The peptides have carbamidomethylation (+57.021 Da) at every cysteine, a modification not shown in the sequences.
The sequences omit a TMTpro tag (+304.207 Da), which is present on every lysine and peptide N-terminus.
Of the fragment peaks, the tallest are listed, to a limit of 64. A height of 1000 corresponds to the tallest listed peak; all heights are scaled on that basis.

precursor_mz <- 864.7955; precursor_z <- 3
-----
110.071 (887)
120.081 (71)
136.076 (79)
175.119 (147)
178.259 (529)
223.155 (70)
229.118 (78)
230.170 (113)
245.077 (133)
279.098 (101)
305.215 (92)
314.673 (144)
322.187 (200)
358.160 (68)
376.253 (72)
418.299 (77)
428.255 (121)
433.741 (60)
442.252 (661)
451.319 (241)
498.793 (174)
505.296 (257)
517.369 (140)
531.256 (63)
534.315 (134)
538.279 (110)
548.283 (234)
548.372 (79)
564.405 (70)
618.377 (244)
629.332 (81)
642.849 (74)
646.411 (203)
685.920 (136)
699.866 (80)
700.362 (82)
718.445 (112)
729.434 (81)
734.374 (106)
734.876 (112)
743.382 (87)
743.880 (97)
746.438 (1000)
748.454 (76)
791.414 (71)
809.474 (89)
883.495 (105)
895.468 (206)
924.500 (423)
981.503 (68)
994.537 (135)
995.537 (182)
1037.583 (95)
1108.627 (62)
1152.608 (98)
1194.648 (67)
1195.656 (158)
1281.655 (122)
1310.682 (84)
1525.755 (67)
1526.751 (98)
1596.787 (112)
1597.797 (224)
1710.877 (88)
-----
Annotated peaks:
175.119	y1
322.187	y2
548.283	y4
895.468	y7
994.537	y8
1194.648	y10
1525.755	y13
1596.787	y14
376.253	b1
505.296	b2
618.377	b3
746.438	b4
883.495	b5
442.252	b5++
498.793	b6++
534.315	b7++
699.866	b10++
743.382	b11++
531.256	y4-NH3
433.741	b5-NH3++
734.374	b11-H2O++
791.414	b12-NH3++
718.445	a4
110.071	imm(H)
120.081	imm(F)
305.215	whole tag
700.362	b10++ M+1
734.876	b11-H2O++ M+1
743.880	b11++ M+1
1526.751	y13 M+1
Leading candidate: AELQHIATDDSLVFTVPEFR, confident
PTMs: only the fixed ones; Explained intensity: 56%; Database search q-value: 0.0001; Protein match: Collagen alpha-3(VI) chain (Col6a3, E9PWQ3); Position in protein: 386-405; Protein's organism: Mus musculus; Precursor neutral mass: 2591.365 Da; Residues whose order the peaks leave open: T8-D10, F14-V16, P17-E18

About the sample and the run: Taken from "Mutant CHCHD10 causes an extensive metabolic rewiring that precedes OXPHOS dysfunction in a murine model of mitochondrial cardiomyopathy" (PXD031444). The origin of the sample is Mus musculus. Sample conditions: material: heart. For digestion, trypsin was used. Precursors were fragmented using HCD; instrument: Orbitrap Fusion Lumos.